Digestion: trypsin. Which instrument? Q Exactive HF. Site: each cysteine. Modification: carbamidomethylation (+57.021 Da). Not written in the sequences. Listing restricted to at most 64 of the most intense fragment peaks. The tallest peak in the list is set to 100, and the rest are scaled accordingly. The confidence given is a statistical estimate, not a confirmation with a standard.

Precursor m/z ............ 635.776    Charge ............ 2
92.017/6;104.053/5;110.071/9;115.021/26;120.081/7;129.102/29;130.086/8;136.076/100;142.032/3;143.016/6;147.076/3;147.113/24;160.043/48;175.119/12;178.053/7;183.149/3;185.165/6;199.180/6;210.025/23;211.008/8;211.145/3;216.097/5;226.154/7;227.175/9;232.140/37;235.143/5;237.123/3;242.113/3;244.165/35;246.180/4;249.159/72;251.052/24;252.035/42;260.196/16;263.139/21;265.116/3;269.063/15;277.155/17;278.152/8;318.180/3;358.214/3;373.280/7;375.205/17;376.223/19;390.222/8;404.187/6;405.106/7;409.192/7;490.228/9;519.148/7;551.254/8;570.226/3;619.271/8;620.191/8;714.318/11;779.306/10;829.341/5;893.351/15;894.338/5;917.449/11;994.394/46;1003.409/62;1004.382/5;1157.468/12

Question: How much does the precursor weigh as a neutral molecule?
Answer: That works out to 1269.537 Da: (m/z − 1.00728) × 2.

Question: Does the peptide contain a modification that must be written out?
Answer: No modification to report.

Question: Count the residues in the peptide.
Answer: Number of residues: 10.

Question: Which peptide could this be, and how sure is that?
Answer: IYTNCEDMPK
P(correct): 0.99

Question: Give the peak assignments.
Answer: imm(M) at 104.05 | y1-18 at 129.10 | y1-17 at 130.09 | imm(Y) at 136.08 | y1 at 147.11 | y2-18 at 226.15 | y2 at 244.17 | a2 at 249.16 | b2 at 277.16 | y3 at 375.21 | internal-CED at 405.11 | y4 at 490.23 | internal-NCED at 519.15 | y9-18^2 at 570.23 | y5 at 619.27 | y6 at 779.31 | y7 at 893.35 | y8 at 994.39 | y9 at 1157.47

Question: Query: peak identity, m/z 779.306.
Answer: The ion at m/z 779.306 is y6, corresponding to the last 6 residues (CEDMPK), charge 1+.

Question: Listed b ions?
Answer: b2.

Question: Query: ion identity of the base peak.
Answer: Ion: imm(Y). m/z: 136.076. Corresponds to the immonium ion of tyrosine.